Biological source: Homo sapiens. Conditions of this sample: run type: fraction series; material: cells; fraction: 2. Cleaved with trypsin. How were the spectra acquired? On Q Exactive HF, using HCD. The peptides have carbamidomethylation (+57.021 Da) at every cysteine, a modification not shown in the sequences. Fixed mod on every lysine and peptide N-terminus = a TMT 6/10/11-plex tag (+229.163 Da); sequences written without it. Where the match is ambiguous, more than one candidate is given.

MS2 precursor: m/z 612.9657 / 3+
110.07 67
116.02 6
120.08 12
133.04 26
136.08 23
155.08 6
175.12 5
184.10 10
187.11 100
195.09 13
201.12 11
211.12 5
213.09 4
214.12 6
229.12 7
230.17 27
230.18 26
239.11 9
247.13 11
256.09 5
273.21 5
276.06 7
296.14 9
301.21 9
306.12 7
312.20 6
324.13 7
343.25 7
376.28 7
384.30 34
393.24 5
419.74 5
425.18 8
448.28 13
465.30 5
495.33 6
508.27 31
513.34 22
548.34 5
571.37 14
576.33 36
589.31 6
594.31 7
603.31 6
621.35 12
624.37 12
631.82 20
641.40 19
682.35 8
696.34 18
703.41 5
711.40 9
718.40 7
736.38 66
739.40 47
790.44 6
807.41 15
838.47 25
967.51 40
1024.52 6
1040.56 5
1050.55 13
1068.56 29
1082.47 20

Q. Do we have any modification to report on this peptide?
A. Modifications to report: none.

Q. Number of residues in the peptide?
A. The peptide is 14 residues long.

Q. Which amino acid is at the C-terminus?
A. Alanine, i.e. A.

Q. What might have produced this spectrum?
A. AFQYVETHGEVCPA, high

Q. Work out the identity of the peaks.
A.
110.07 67 immonium H
116.02 6 n/a
120.08 12 immonium F
133.04 26 immonium C(cam)
136.08 23 immonium Y
155.08 6 n/a
175.12 5 n/a
184.10 10 n/a
187.11 100 y2
195.09 13 HG internal
201.12 11 VE-CO internal
211.12 5 TH-CO internal
213.09 4 n/a
214.12 6 n/a
229.12 7 VE internal
230.17 27 intact tag
230.18 26 n/a
239.11 9 TH internal
247.13 11 n/a
256.09 5 n/a
273.21 5 a1
276.06 7 n/a
296.14 9 THG internal
301.21 9 b1
306.12 7 HGE-H2O internal
312.20 6 n/a
324.13 7 HGE internal
343.25 7 n/a
376.28 7 n/a
384.30 34 n/a
393.24 5 n/a
419.74 5 n/a
425.18 8 ETHG internal
448.28 13 b2
465.30 5 n/a
495.33 6 n/a
508.27 31 n/a
513.34 22 n/a
548.34 5 a3
571.37 14 n/a
576.33 36 b3
589.31 6 n/a
594.31 7 b8-H2O(2+)
603.31 6 b8(2+)
621.35 12 n/a
624.37 12 n/a
631.82 20 b9(2+)
641.40 19 n/a
682.35 8 n/a
696.34 18 b10(2+)
703.41 5 n/a
711.40 9 a4
718.40 7 n/a
736.38 66 n/a
739.40 47 b4
790.44 6 n/a
807.41 15 n/a
838.47 25 b5
967.51 40 b6
1024.52 6 n/a
1040.56 5 a7
1050.55 13 b7-H2O
1068.56 29 b7
1082.47 20 n/a

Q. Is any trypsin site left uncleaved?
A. No, none.

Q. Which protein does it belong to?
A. Thioredoxin-dependent peroxide reductase, mitochondrial (PRDX3, P30048), residues 218 to 231.

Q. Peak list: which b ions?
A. b1, b2, b3, b4, b5, b6, b7, b8, b9 and b10.

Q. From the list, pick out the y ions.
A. y2.